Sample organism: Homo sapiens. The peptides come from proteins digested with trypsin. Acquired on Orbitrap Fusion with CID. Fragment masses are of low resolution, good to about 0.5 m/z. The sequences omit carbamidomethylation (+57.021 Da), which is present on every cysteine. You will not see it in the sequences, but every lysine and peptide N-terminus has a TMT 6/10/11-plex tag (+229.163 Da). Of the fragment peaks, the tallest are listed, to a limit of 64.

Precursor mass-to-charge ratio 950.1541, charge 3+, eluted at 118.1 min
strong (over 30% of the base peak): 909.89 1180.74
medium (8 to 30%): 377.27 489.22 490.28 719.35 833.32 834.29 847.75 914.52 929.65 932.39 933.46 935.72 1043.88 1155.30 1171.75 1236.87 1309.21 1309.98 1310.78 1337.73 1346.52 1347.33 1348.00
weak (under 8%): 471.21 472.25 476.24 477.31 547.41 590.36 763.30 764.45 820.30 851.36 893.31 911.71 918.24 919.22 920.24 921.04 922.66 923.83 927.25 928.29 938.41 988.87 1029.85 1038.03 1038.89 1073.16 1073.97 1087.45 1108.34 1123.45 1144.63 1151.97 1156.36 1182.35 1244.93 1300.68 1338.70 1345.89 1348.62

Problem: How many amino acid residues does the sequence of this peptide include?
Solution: 25 amino acid residues.

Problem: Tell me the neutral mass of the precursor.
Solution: With 1.00728 as the proton mass, (m/z − 1.00728) × 3 = 2847.440 Da.

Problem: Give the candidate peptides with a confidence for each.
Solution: FLGSEGTGNGQFLRPQGVAVDQEGR
Confidence: almost certain, 99%

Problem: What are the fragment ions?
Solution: 377.27: b1; 471.21: y4-H2O; 489.22: y4; 547.41: b3; 763.30: b5; 764.45: b5 isotope; 820.30: b6; 847.75: b14 2+; 935.72: y17 2+; 1038.03: b18 2+; 1043.88: y20 2+; 1171.75: b21-H2O 2+ or y23-NH3 2+; 1180.74: b21 2+; 1236.87: y24 2+; 1309.21: b23 2+; 1337.73: b24 2+

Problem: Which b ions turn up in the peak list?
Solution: b1, b3, b5, b6, b14, b18, b21, b23 and b24.

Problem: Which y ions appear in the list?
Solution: y4, y17, y20 and y24.